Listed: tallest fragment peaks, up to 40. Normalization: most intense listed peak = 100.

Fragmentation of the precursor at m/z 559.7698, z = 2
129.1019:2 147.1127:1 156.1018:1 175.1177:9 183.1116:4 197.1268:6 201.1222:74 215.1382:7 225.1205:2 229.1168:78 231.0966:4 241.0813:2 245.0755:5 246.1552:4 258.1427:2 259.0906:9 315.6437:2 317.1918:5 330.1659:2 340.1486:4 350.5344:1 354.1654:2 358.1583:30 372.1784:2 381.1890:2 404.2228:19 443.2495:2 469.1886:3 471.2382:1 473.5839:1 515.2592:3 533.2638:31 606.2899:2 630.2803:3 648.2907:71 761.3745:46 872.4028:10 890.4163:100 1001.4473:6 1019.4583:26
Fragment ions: y1+ 175.12, a2+ 201.12, b2+ 229.12, internal EE-CO 231.10, internal EE-H2O 241.08, internal DE 245.08, y2+ 246.16, internal EE 259.09, y6-H2O++ 315.64, y3+ 317.19, a3+ 330.17, b3-H2O+ 340.15, b3+ 358.16, y7++ 381.19, y4+ 404.22, a4+ 443.25, b4+ 471.24, y5-H2O+ 515.26, y5+ 533.26, y6-H2O+ 630.28, y6+ 648.29, y7+ 761.37, y8-H2O+ 872.40, y8+ 890.42, y9-H2O+ 1001.45, y9+ 1019.46
Best hit: VEEIDESAAR (prob. 99%)
PTMs: none
Monoisotopic mass: 1117.5251 Da
Precursor error: -0.1 ppm
Share of listed intensity explained: 94%
Cleavages seen: 9 of 9
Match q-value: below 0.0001
Protein: ATP synthase subunit delta, mitochondrial (F58F12.1, Q09544)
Protein positions: 115-124

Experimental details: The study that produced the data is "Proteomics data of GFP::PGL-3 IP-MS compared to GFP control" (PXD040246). Sample source (organism): Caenorhabditis elegans. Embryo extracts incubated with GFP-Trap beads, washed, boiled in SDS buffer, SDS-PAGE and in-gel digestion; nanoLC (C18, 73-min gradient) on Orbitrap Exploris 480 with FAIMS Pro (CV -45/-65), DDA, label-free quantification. Sample conditions: material: embryos; treatment: heat stress (26 °C); extract: GFP-Trap immunoprecipitation. Digestion was done with trypsin. Recorded with HCD fragmentation (instrument: Orbitrap Exploris 480).